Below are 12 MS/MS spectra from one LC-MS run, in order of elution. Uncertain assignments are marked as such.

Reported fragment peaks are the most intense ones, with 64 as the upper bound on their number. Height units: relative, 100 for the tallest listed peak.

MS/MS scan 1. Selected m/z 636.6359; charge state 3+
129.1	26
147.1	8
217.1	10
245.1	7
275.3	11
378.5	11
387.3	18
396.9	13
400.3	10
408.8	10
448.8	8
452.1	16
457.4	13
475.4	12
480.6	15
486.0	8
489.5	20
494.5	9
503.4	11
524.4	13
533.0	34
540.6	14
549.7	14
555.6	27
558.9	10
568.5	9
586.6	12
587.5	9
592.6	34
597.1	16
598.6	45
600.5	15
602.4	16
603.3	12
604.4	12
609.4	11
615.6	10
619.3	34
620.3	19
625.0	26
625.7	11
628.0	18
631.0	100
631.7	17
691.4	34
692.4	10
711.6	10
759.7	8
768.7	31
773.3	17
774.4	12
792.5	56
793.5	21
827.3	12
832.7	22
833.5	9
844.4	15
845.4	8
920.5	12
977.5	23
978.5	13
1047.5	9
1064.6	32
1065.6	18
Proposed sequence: DEKNDNGASGQTSESIKK, 99%
Bond coverage: 15 of 17
Precursor neutral mass: 1906.886 Da
Residues the ladder does not order: D5-N6, S15-I16
Peak assignments:
  631.0 parent-H2O 3+
  792.5 y7
  598.6 y17 3+
  691.4 y6
  533.0 y10 2+
  1064.6 y10
  768.7 y15 2+
  555.6 y16 3+
  129.1 y1-H2O
  977.5 y9
  832.7 y16 2+
  793.5 y7 13C
  489.5 y9 2+
  1065.6 y10 13C
  387.3 b7 2+
  773.3 b7
  597.1 y12 2+
  844.4 b8
  978.5 y9 13C
  457.4 b9-H2O 2+ or y4-H2O
  396.9 y7 2+
  475.4 y4
  604.4 y5
  827.3 b8-NH3
  920.5 y8
  609.4 b12 2+
  275.3 y2
  711.6 y14 2+
  558.9 b11 2+
  217.1 a2
  692.4 y6 13C
  568.5 y11 2+
  1047.5 y10-NH3
  845.4 b8 13C
  147.1 y1
  245.1 b2

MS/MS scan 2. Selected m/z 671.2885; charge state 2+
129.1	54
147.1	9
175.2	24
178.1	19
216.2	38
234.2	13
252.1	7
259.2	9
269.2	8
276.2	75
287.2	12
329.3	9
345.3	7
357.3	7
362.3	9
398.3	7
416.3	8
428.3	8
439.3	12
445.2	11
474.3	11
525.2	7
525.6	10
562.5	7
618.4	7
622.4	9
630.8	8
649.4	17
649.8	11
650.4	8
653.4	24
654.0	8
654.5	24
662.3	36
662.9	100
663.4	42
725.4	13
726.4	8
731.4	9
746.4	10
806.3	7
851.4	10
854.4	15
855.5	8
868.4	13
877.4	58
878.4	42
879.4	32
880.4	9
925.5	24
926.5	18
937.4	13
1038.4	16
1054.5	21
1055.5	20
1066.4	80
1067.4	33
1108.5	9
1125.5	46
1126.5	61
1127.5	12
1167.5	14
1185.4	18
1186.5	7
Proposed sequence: RGMETC(cam)AMETR, 99%
Bond coverage: 7 of 10
Precursor neutral mass: 1340.562 Da
Residues the ladder does not order: G2-M3, T5-A7
Peak assignments:
  1066.4 b9
  276.2 y2
  129.1 a1
  662.3 parent-H2O 2+
  1067.4 b9 13C
  175.2 y1
  1185.4 y10
  1167.5 b10
  937.4 b8
  868.4 y7
  474.3 b4
  851.4 y7-NH3
  259.2 y2-NH3
  345.3 b3
  1186.5 y10 13C
  806.3 b7

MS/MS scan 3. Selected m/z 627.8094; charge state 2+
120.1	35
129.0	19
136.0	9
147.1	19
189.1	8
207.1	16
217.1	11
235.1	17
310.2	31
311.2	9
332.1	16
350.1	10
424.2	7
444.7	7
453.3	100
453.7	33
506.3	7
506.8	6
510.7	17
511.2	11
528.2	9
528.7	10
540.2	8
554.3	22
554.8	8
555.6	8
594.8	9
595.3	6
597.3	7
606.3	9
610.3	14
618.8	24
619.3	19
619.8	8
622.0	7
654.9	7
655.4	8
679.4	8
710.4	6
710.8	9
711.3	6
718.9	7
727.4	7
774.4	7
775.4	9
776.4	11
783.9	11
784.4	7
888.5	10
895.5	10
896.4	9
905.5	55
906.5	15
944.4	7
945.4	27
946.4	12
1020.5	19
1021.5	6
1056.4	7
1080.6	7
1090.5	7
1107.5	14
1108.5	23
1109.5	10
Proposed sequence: FSDPERVNYK, 99%
Bond coverage: 7 of 9
Precursor neutral mass: 1253.604 Da
Residues the ladder does not order: P4-E5, R6-V7
Peak assignments:
  453.3 y7 2+
  905.5 y7
  310.2 y2
  945.4 b8
  618.8 parent-H2O 2+
  1108.5 b9
  554.3 y9 2+
  1020.5 y8
  147.1 y1
  129.0 y1-H2O
  510.7 y8 2+
  235.1 b2
  207.1 a2
  332.1 b3-H2O
  906.5 y7 13C
  1107.5 y9
  946.4 b8 13C
  217.1 b2-H2O
  350.1 b3
  888.5 y7-NH3
  1109.5 b9 13C
  136.0 imm Y
  679.4 y5
  506.3 y4-NH3
  424.2 y3
  1080.6 a9
  1021.5 y8 13C

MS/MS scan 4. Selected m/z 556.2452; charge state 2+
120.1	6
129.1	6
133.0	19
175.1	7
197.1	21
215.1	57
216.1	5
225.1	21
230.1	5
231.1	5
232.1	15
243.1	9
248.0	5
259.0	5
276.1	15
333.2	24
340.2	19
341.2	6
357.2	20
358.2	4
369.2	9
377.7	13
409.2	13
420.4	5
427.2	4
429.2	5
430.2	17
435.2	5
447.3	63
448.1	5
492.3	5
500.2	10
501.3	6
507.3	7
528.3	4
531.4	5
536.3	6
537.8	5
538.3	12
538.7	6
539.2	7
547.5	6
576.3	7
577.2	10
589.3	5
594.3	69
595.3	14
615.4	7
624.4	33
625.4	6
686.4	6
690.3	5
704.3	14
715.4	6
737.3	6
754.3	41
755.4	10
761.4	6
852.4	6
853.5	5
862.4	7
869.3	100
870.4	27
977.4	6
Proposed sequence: ELDC(cam)FNTGR, 99%
Bond coverage: 7 of 8
Precursor neutral mass: 1110.476 Da
Residues the ladder does not order: E1-L2
Peak assignments:
  869.3 y7
  594.3 y5
  447.3 y4
  215.1 a2
  754.3 y6
  870.4 y7 13C
  333.2 y3
  225.1 b2-H2O
  340.2 b3-H2O
  430.2 y4-NH3
  232.1 y2
  595.3 y5 13C
  377.7 y6 2+
  755.4 y6 13C
  577.2 y5-NH3
  500.2 b4-H2O
  243.1 b2
  175.1 y1
  862.4 b7-H2O
  576.3 y5-H2O
  761.4 b6-H2O
  120.1 imm F
  737.3 y6-NH3
  448.1 y4 13C
  435.2 y7 2+
  429.2 y4-H2O
  358.2 b3

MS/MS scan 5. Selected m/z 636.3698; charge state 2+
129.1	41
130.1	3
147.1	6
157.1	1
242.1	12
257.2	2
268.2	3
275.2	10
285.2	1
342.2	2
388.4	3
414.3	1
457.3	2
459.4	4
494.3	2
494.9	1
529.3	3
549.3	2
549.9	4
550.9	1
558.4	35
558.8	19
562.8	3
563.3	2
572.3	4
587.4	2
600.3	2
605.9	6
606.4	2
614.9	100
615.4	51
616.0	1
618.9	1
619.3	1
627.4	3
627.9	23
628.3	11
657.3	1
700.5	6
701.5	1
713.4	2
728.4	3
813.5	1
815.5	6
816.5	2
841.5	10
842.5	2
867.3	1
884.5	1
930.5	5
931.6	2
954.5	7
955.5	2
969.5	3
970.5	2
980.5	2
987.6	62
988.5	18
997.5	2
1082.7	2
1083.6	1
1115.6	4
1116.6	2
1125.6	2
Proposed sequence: IQSQDIKALQK, 90%
Bond coverage: 8 of 10
Precursor neutral mass: 1270.725 Da
Residues the ladder does not order: I1-Q2, S3-Q4
Peak assignments:
  129.1 y1-H2O
  242.1 b2
  628.3 parent-NH3 2+
  275.2 y2
  147.1 y1
  700.5 y6
  815.5 y7
  459.4 y4
  572.3 b5
  627.4 parent-H2O 2+
  388.4 y3
  969.5 a9
  457.3 b4
  587.4 y5
  997.5 b9
  1125.6 b10
  816.5 y7 13C
  701.5 y6 13C
  813.5 b7
  884.5 b8

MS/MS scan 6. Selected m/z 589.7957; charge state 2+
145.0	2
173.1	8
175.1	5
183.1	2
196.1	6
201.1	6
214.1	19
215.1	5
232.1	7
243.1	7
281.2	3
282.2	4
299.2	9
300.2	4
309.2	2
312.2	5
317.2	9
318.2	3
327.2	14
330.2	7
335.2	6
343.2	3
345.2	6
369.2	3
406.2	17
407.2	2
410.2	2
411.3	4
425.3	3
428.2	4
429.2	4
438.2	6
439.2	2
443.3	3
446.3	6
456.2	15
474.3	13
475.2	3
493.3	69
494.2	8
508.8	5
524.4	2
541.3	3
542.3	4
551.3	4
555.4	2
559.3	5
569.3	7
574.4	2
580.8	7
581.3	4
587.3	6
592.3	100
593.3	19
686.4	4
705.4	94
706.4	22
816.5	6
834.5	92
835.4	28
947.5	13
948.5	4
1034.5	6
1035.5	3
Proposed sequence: GSSLEIVSAC(cam)R, 99%
Bond coverage: 9 of 10
Precursor neutral mass: 1177.577 Da
Residues the ladder does not order: G1-S2
Peak assignments:
  592.3 y5
  705.4 y6
  834.5 y7
  493.3 y4
  835.4 y7 13C
  706.4 y6 13C
  214.1 b3-H2O
  593.3 y5 13C
  406.2 y3
  456.2 b5-H2O
  327.2 b4-H2O
  947.5 y8
  474.3 b5
  317.2 a4 or y2-H2O
  494.2 y4 13C
  232.1 b3
  569.3 b6-H2O
  345.2 b4
  446.3 a5
  335.2 y2
  587.3 b6
  1034.5 y9
  175.1 y1
  559.3 a6
  948.5 y8 13C
  686.4 b7
  1035.5 y9 13C
  145.0 b2
  407.2 y3 13C

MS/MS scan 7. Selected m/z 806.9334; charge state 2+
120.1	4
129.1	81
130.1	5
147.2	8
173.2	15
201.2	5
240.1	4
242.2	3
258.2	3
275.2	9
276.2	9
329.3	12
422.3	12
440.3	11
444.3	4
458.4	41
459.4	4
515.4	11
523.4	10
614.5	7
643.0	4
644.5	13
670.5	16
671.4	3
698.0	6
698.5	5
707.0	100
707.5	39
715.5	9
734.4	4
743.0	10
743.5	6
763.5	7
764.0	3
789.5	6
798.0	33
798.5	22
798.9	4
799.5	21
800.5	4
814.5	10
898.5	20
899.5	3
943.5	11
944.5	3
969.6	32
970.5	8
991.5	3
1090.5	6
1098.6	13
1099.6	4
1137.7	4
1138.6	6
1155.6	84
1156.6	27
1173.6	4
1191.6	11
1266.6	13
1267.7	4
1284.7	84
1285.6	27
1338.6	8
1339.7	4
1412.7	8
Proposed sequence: SLKEGEAVEFTFKK, 99%
Bond coverage: 13 of 13
Precursor neutral mass: 1611.852 Da
Residues the ladder does not order: none
Peak assignments:
  707.0 y12 2+
  1155.6 y10
  1284.7 y11
  129.1 y1-H2O
  458.4 b4
  798.0 parent-H2O 2+
  969.6 y8
  1285.6 y11 13C
  1156.6 y10 13C
  799.5 y6
  898.5 y7
  670.5 y5
  173.2 a2
  644.5 b6
  1098.6 y9
  1266.6 y11-H2O
  329.3 b3
  422.3 y3
  1191.6 b11
  440.3 b4-H2O
  515.4 b5
  943.5 b9
  523.4 y4
  814.5 b8
  275.2 y2
  715.5 b7
  147.2 y1
  970.5 y8 13C
  1338.6 b12
  1412.7 y12
  763.5 y13 2+
  1090.5 b10
  1138.6 y10-NH3
  698.0 y12-H2O 2+
  201.2 b2
  459.4 b4 13C
  1137.7 y10-H2O
  800.5 y6 13C
  1173.6 b11-H2O
  1339.7 b12 13C
  1099.6 y9 13C
  643.0 y11 2+
  120.1 imm F
  671.4 y5 13C
  944.5 b9 13C
  258.2 y2-NH3
  899.5 y7 13C

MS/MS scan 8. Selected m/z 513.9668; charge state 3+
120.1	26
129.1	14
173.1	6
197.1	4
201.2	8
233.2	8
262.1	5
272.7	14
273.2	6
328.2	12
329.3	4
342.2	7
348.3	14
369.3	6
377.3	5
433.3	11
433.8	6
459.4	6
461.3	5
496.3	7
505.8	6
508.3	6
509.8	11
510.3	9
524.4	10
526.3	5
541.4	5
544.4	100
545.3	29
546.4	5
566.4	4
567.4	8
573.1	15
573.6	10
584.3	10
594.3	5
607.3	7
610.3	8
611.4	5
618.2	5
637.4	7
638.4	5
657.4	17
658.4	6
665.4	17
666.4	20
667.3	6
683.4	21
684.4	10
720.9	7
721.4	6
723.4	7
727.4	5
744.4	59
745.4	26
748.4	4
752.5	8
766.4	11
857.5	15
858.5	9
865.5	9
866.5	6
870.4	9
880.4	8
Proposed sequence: QKQAAGVISLPVGGSK, 90%
Bond coverage: 6 of 15
Precursor neutral mass: 1538.879 Da
Residues the ladder does not order: Q1-G6, P11-V12, G13-K16
Peak assignments:
  544.4 y6
  744.4 y8
  545.3 y6 13C
  745.4 y8 13C
  683.4 b7
  666.4 b7-NH3
  665.4 b7-H2O
  657.4 y7
  857.5 y9
  129.1 y1-H2O or b2 2+
  272.7 y6 2+
  348.3 y4
  433.3 b9-H2O 2+
  684.4 b7 13C
  584.3 b6
  858.5 y9 13C
  865.5 b9-H2O
  510.3 b5-NH3
  567.4 b6-NH3
  342.2 b7 2+
  667.3 b7-NH3 13C
  658.4 y7 13C
  526.3 y6-H2O
  727.4 y8-NH3
  566.4 b6-H2O

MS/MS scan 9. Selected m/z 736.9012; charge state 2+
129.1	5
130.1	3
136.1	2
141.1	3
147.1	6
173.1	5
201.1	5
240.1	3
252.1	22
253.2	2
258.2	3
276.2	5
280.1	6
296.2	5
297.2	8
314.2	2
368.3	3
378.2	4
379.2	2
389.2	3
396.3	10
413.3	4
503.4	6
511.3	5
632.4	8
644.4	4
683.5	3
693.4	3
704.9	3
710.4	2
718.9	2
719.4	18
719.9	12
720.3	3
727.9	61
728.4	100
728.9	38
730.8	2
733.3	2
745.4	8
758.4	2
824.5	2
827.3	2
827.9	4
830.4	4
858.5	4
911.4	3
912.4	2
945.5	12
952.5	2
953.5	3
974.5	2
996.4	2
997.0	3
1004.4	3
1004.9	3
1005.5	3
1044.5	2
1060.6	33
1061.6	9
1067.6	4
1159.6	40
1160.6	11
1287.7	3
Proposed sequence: LELGDTVVLGSQNK, 90%
Bond coverage: 5 of 13
Precursor neutral mass: 1471.788 Da
Residues the ladder does not order: L1-G4, T6-V7, V8-S11, Q12-N13
Peak assignments:
  727.9 parent-H2O 2+
  1060.6 y10
  945.5 y9
  396.3 b4-NH3
  1061.6 y10 13C
  745.4 y7
  147.1 y1
  129.1 y1-H2O
  413.3 b4
  389.2 y3
  710.4 b7-H2O

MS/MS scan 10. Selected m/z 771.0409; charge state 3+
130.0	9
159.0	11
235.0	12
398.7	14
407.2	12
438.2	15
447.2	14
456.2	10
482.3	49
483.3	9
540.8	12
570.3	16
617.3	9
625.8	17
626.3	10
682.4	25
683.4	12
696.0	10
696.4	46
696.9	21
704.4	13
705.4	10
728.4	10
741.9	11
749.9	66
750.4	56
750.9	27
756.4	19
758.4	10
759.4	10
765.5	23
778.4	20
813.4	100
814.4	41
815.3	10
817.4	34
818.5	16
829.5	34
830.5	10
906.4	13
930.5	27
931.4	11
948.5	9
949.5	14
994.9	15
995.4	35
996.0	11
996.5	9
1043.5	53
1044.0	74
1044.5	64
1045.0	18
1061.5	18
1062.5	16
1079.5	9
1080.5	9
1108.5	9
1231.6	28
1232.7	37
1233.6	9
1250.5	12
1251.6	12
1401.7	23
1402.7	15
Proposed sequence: GRGQGNWGPPGGEMTFSIPTHK, 90%
Bond coverage: 10 of 21
Precursor neutral mass: 2310.101 Da
Residues the ladder does not order: G1-G5, P10-E13, S17-I18, P19-K22
Peak assignments:
  813.4 b8
  749.9 y14 2+
  1043.5 y9-H2O
  482.3 y4
  814.4 b8 13C
  829.5 y7
  930.5 y8
  682.4 y6
  1401.7 y13
  778.4 y15 2+
  756.4 b7
  1061.5 y9
  625.8 b13 2+
  570.3 b6
  1402.7 y13 13C
  438.2 b5-H2O
  906.4 b18-H2O 2+
  683.4 y6 13C
  407.2 b8 2+
  1250.5 b13
  159.0 imm W
  931.4 y8 13C
  741.9 b15 2+
  830.5 y7 13C
  456.2 b5
  483.3 y4 13C

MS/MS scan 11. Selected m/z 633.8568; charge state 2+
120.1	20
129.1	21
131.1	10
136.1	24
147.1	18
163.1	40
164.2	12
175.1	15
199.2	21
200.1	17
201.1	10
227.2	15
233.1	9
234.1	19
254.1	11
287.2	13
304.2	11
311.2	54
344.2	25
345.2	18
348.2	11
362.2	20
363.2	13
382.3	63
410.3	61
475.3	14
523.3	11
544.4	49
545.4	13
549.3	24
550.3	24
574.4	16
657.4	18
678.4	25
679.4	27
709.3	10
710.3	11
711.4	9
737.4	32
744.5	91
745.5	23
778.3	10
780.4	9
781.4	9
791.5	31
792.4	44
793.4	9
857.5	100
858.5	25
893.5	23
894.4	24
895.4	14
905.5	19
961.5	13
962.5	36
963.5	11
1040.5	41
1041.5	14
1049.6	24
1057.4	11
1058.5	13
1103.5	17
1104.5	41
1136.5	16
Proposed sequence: (pyro)-QAAGVISLPVGGSK, 99%
Bond coverage: 9 of 13
Precursor neutral mass: 1265.699 Da
Residues the ladder does not order: Q1-A3, P9-V10
Peak assignments:
  857.5 y9
  744.5 y8
  382.3 a5
  410.3 b5
  311.2 b4
  544.4 y6
  858.5 y9 13C
  745.5 y8 13C
  129.1 y1-H2O
  234.1 y2
  147.1 y1
  657.4 y7
  1103.5 b13-NH3
  545.4 y6 13C
  254.1 b3
  348.2 y4
  523.3 b6

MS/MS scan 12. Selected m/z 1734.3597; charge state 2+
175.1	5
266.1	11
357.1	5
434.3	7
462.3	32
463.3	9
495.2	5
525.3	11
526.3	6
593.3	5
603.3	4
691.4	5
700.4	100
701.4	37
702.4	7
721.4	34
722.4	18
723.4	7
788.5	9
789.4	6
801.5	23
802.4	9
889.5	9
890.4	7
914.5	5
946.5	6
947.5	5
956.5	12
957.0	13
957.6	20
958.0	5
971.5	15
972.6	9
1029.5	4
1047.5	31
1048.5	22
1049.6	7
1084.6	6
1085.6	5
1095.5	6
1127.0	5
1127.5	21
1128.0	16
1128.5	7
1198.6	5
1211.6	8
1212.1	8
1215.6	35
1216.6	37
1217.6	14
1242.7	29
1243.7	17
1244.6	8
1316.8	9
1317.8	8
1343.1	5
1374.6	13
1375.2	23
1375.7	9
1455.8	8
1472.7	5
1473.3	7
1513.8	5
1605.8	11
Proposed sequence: GAMPPAPVPAGTPAPPGPATMM(ox)PDGTLGLTPPTTER, 45% / GAMPPAPVPAGTPAPPGPATM(ox)MPDGTLGLTPPTTER, 40%
These differ only in where the modification sits.
Precursor neutral mass: 3466.705 Da
Peak assignments (first sequence):
  700.4 y6
  701.4 y6 13C
  1215.6 b14
  721.4 b8
  1047.5 b12
  1242.7 y12
  801.5 y7
  1048.5 b12 13C
  722.4 b8 13C
  1243.7 y12 13C
  971.5 y9
  1374.6 y28 2+
  525.3 b6
  1316.8 y27-H2O 2+
  889.5 b10
  802.4 y7 13C
  972.6 y9 13C
  890.4 b10 13C
  1084.6 y10
  946.5 b11
  1198.6 b14-NH3
  914.5 y8
  1127.0 y22 2+
  175.1 y1
  1085.6 y10 13C
  357.1 b4
  603.3 y5
  1029.5 b12-H2O

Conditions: Sample from Homo sapiens. The peptides come from proteins digested with trypsin. The measurements used Orbitrap Fusion Lumos as the mass spectrometer and HCD for fragmentation. Low-resolution MS/MS; allow 0.5 m/z on fragment masses.